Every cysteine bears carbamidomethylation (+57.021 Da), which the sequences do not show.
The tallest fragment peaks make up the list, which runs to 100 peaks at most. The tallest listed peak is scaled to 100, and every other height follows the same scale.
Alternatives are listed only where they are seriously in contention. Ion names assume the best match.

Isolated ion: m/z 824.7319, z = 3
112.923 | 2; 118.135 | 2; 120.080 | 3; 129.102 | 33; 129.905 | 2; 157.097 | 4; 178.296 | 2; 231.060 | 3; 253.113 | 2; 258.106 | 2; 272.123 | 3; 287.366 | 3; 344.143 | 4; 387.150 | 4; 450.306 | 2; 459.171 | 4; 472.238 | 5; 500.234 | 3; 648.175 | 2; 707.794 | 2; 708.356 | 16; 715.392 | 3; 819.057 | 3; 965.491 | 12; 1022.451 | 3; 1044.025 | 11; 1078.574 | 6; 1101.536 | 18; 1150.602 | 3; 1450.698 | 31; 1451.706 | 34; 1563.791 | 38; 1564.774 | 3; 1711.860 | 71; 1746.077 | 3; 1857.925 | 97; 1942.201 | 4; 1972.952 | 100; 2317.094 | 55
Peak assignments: 708.356 is y6+, 965.491 is y8+, 1078.574 is y9+, 1450.698 is y13+, 1563.791 is y14+, 1857.925 is y16+, 1972.952 is y17+, 157.097 is b2+, 272.123 is b3+, 387.150 is b4+, 500.234 is b5+, 129.102 is a2+, 472.238 is a5+, 819.057 is prec-NH3+++, 231.060 is int. DD, 344.143 is int. DDL, 459.171 is int. DDLD, 120.080 is imm F, 1451.706 is y13+ isotope
Best hit: GVDDLDFFIGDEAIEKPT[Formyl]YATK
ID confidence: unlikely
Other contenders: GVDDLDFFIGDEAIEKPTYAT[Formyl]K - unlikely
The site of the modification is ambiguous.
Observed mass: 2471.174 Da

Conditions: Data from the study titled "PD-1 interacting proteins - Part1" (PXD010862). Species of origin: Mus musculus. Experimental condition: material: CD4+ effector T cells; extract: Strep-Tactin affinity purification of PD-1 complexes. Protease: trypsin. The experiment used Orbitrap Fusion Lumos as its mass spectrometer. Fragment peaks have been charge-reduced to 1+ wherever their charge could be determined.